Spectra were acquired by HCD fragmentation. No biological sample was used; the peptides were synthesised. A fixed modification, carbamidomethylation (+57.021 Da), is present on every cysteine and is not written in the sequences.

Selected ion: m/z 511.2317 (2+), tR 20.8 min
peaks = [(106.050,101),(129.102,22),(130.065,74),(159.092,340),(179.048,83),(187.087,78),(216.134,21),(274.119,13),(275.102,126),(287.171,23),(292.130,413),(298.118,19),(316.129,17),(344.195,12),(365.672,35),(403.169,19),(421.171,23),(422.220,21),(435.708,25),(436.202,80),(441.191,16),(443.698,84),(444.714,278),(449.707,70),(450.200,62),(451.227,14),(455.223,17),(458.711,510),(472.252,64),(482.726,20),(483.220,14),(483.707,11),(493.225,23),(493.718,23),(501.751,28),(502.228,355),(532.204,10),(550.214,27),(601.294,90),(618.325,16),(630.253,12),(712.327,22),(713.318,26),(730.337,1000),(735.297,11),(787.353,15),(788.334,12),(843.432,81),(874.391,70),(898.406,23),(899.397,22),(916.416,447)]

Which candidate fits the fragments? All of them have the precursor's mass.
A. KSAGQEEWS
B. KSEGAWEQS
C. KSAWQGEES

Option A. Matching b and y ions: 14 for A, 4 for B and 6 for C.

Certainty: 0.99
Assignments: 106.050 y1, 292.130 y2, 421.171 y3, 550.214 y4, 735.297 y6, 216.134 b2, 287.171 b3, 344.195 b4, 472.252 b5, 601.294 b6, 730.337 b7, 365.672 b7++, 916.416 b8, 458.711 b8++, 274.119 y2-H2O, 532.204 y4-H2O, 455.223 b5-NH3, 712.327 b7-H2O, 898.406 b8-H2O, 899.397 b8-NH3, 449.707 b8-H2O++, 450.200 b8-NH3++, 502.228 precursor-H2O++, 298.118 int. EW-H2O, 316.129 int. EW, 159.092 imm W